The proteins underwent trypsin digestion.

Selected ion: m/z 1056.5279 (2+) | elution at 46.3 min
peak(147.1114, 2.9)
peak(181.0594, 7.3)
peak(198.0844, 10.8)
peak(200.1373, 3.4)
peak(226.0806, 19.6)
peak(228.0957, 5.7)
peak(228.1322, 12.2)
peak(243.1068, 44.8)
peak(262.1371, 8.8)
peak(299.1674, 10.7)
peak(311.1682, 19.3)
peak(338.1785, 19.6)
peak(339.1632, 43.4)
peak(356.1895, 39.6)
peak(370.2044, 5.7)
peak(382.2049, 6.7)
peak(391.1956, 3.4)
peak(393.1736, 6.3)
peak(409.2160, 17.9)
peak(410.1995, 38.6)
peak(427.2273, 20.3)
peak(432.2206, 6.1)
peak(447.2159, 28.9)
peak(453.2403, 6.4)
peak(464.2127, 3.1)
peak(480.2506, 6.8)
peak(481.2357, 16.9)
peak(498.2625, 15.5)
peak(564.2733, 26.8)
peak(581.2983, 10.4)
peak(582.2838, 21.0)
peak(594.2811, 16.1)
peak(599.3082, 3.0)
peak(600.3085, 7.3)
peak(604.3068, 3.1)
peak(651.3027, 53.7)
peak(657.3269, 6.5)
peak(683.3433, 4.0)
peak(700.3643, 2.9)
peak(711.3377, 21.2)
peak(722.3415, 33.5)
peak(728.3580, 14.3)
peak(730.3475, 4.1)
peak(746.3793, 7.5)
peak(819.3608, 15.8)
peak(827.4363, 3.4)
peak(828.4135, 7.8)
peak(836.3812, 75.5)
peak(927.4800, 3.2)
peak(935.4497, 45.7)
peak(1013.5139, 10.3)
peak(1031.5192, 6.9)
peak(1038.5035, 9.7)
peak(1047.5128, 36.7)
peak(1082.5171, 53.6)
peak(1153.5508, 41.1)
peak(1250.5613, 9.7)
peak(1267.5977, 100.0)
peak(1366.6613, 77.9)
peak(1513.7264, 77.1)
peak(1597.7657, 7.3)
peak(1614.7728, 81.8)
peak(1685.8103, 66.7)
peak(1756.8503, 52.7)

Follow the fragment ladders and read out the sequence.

Taking the precursor at m/z 1056.5279 with its charge of 2+, we get a neutral mass of 2111.041 Da.

Here is the y series, read from the C-terminus and starting from water plus a proton (19.018):
y1 147.1114: +128.0936 = K
y2 262.1371: +115.0257 = D
y4 447.2159: +185.0788 = a gap (could be A + N, or G + Q, in either order)
y5 594.2811: +147.0652 = F
y6 651.3027: +57.0216 = G
y7 722.3415: +71.0388 = A
y8 836.3812: +114.0397 = N
y9 935.4497: +99.0685 = V
y10 1082.5171: +147.0674 = F
y11 1153.5508: +71.0337 = A
y12 1267.5977: +114.0469 = N
y13 1366.6613: +99.0636 = V
y14 1513.7264: +147.0651 = F
y15 1614.7728: +101.0464 = T
y16 1685.8103: +71.0375 = A
y17 1756.8503: +71.0400 = A
Step from the final y ion to the whole peptide (MH+): 355.20 = a stretch that the mass alone does not identify

The b-ion series, read from the N-terminus, with a start of 1.007 (one proton):
b2 243.1068: +242.0995 = a gap (could be N + Q, in either order)
b3 356.1895: +113.0827 = L/I
b4 427.2273: +71.0378 = A
b5 498.2625: +71.0352 = A
b6 599.3082: +101.0457 = T
b7 746.3793: +147.0711 = F

Combined: {242.0995}LAATFVNAFVNAGF{185.0788}DK. These steps give only the mass of each gap. I and L are not distinguished.

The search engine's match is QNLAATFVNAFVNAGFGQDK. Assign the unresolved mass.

242.0995 Da is QN, whose residues add up to 242.102.
185.0788 Da is GQ, whose residues add up to 185.080.
Its calculated mass is 2111.044 Da, and the precursor gives 2111.041.

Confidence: almost certain
Annotation: [(147.1114, "y1"), (200.1373, "NL-28 internal"), (226.0806, "b2-17"), (228.1322, "NL internal"), (243.1068, "b2"), (262.1371, "y2"), (299.1674, "NLA internal"), (338.1785, "b3-18"), (339.1632, "b3-17"), (356.1895, "b3"), (370.2044, "NLAA internal"), (391.1956, "AATF internal"), (409.2160, "b4-18"), (410.1995, "b4-17"), (427.2273, "b4"), (432.2206, "FVNA internal"), (447.2159, "y4"), (480.2506, "b5-18"), (481.2357, "b5-17"), (498.2625, "b5"), (581.2983, "b6-18"), (582.2838, "b6-17"), (594.2811, "y5"), (599.3082, "b6"), (651.3027, "y6"), (722.3415, "y7"), (746.3793, "b7"), (819.3608, "y8-17"), (827.4363, "b8-18"), (828.4135, "b8-17"), (836.3812, "y8"), (935.4497, "y9"), (1047.5128, "precursor-18^2"), (1082.5171, "y10"), (1153.5508, "y11"), (1250.5613, "y12-17"), (1267.5977, "y12"), (1366.6613, "y13"), (1513.7264, "y14"), (1614.7728, "y15"), (1685.8103, "y16"), (1756.8503, "y17")]